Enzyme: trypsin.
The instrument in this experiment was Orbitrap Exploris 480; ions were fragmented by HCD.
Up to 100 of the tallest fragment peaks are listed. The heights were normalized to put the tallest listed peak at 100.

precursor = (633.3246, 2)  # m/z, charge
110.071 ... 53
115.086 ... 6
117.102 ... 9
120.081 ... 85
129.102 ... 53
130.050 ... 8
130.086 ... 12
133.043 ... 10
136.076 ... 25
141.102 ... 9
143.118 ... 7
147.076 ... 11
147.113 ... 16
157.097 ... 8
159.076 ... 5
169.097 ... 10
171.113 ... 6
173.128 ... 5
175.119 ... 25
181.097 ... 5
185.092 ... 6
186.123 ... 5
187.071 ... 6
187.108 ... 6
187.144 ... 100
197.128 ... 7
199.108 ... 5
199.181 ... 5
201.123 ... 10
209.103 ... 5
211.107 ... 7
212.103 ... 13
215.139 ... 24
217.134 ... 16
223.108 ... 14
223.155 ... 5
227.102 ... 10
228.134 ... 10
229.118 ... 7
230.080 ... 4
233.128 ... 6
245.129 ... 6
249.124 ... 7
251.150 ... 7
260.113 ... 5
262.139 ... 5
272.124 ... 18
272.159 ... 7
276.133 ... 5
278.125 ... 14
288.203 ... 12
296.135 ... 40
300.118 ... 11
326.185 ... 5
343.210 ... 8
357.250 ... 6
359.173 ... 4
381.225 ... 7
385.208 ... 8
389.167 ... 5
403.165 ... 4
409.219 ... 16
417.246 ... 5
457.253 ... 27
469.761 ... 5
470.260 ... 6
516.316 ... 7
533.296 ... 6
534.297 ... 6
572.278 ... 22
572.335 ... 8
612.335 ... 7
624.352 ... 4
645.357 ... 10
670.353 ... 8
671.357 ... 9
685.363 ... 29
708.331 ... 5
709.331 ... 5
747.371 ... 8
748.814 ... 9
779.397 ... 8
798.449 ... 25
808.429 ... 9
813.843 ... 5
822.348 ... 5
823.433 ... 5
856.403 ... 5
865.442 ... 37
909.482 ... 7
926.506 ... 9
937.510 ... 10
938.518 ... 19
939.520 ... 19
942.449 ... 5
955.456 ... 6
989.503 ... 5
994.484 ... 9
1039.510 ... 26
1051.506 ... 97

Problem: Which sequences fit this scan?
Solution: TLGEGYEVELR (confidence 0.99)

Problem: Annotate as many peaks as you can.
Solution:
immonium Y	136.08
y1	175.12
a2	187.14
b2-18	197.13
b2	215.14
b3	272.16
y2	288.20
y3	417.25
y4	516.32
y5	645.36
y7	865.44
y8	994.48
y9	1051.51

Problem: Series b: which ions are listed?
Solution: b2 and b3.